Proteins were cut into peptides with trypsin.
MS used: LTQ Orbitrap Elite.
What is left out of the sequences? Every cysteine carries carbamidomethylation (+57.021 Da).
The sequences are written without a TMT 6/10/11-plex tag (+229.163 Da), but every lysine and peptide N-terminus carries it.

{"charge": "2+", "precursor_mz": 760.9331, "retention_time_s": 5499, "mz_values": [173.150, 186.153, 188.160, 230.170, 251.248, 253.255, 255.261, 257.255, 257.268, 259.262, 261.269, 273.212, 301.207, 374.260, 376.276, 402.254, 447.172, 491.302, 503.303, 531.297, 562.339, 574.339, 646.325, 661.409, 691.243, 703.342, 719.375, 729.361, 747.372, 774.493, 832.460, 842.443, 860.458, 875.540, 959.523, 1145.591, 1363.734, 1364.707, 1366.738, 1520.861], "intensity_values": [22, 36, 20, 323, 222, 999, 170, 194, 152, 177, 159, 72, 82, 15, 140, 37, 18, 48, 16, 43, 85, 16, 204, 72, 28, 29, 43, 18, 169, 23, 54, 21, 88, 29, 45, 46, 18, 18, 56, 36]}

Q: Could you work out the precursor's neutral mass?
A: Subtract 1.00728 from the m/z and multiply the result by 2: 1519.852 Da.

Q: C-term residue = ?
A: The residue is lysine (K).

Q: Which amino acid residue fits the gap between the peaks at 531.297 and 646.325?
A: Observed 115.028, residue mass 115.027, matched to aspartate (D).

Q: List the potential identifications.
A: ATEDTIVADK (near certain)

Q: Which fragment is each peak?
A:
| m/z | ion |
|---|---|
| 230.170 | cleaved tag |
| 273.212 | a1+ |
| 301.207 | b1+ |
| 374.260 | a2+ |
| 376.276 | y1+ |
| 402.254 | b2+ |
| 447.172 | int. TEDT |
| 491.302 | y2+ |
| 503.303 | a3+ |
| 531.297 | b3+ |
| 562.339 | y3+ |
| 646.325 | b4+ |
| 661.409 | y4+ |
| 719.375 | a5+ |
| 729.361 | b5-H2O+ |
| 747.372 | b5+ |
| 774.493 | y5+ |
| 832.460 | a6+ |
| 842.443 | b6-H2O+ |
| 860.458 | b6+ |
| 875.540 | y6+ |
| 959.523 | b7+ |
| 1145.591 | b9+ |
| 1520.861 | parent+ |